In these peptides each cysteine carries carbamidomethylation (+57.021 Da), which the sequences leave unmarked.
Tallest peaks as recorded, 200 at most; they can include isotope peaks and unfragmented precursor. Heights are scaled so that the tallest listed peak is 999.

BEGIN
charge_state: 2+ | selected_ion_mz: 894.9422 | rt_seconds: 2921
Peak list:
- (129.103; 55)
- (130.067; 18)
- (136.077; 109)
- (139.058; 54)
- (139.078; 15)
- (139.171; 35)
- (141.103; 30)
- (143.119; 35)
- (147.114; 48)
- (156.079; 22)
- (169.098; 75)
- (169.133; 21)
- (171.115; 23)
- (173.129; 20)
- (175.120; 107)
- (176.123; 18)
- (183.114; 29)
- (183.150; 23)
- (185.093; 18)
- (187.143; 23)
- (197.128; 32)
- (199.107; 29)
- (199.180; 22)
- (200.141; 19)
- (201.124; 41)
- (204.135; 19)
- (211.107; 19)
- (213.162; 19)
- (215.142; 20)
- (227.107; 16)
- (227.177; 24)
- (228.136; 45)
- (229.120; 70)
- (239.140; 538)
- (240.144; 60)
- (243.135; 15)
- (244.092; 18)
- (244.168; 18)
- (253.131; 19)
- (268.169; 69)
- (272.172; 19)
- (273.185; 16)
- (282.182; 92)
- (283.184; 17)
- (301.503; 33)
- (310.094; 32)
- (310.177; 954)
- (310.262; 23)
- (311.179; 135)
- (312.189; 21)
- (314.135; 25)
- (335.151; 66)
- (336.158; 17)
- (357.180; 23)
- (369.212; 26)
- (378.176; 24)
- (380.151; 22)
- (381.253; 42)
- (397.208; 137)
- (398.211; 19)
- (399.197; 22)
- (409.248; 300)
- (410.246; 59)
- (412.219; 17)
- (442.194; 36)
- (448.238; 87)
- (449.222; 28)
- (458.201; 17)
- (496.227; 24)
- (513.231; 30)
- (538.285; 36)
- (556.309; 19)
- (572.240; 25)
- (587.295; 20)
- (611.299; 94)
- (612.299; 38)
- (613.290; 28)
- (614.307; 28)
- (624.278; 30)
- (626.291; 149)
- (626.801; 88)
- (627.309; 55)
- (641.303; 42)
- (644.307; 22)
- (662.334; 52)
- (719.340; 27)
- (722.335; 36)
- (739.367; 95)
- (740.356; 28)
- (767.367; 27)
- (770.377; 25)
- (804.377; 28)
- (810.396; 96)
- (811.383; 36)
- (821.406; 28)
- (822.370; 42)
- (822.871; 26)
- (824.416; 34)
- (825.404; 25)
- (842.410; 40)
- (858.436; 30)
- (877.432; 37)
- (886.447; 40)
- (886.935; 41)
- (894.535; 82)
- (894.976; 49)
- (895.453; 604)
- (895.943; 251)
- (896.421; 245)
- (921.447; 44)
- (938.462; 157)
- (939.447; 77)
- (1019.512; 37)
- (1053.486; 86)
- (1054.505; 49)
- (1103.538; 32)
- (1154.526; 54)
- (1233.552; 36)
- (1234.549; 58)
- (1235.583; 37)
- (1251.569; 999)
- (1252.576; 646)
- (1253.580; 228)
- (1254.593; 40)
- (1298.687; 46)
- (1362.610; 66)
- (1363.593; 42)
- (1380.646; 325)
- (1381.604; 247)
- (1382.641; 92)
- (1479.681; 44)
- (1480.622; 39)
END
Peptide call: (+27.99)-LPAVEPTDQAQYLCR
Conf.: fairly confident, 90%
PTMs: formylation on the N-terminus
Precursor mass error: +10.4 ppm
Share of listed intensity explained: 63%
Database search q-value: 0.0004
Protein match: Basement membrane-specific heparan sulfate proteoglycan core protein (HSPG2, P98160)
Protein positions: 1920-1934
Assignments:
* 136.077 = Y immonium
* 141.103 = int PA-CO
* 143.119 = int AV-CO
* 169.098 = int PA
* 171.115 = int AV
* 175.120 = y(1)
* 176.123 = y(1) isotope
* 199.107 = int PT
* 201.124 = int VE-CO
* 211.107 = int VE-H2O
* 229.120 = int VE
* 239.140 = b(2)
* 240.144 = b(2) isotope
* 244.092 = int DQ
* 268.169 = int PAV
* 282.182 = a(3)
* 283.184 = a(3) isotope
* 310.177 = b(3)
* 311.179 = b(3) isotope
* 314.135 = int PTD
* 335.151 = y(2)
* 381.253 = a(4)
* 397.208 = int PAVE
* 398.211 = int PAVE isotope
* 409.248 = b(4)
* 442.194 = int PTDQ
* 448.238 = y(3)
* 513.231 = int PTDQA
* 538.285 = b(5)
* 611.299 = y(4)
* 612.299 = y(4) isotope
* 626.291 = y(10)++
* 722.335 = y(5)-NH3
* 739.367 = y(5)
* 740.356 = y(12)++
* 767.367 = y(13)-NH3++
* 810.396 = y(6)
* 921.447 = y(7)-NH3
* 938.462 = y(7)
* 1053.486 = y(8)
* 1154.526 = y(9)
* 1233.552 = y(10)-H2O
* 1234.549 = y(10)-NH3
* 1251.569 = y(10)
* 1252.576 = y(10) isotope
* 1253.580 = y(10) 2nd isotope
* 1254.593 = y(10) 3rd isotope
* 1362.610 = y(11)-H2O
* 1363.593 = y(11)-NH3
* 1380.646 = y(11)
* 1479.681 = y(12)

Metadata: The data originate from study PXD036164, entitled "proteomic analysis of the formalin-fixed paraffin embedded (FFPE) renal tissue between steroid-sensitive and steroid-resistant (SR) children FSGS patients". Organism: Homo sapiens. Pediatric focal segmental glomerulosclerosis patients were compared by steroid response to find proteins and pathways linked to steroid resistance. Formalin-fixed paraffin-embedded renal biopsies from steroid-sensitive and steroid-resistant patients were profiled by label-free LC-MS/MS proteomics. Sample details: material: kidney biopsy, formalin-fixed paraffin-embedded; clinical group: focal segmental glomerulosclerosis (children). The proteins underwent trypsin digestion. The instrument was Q Exactive HF, and the fragmentation method was HCD.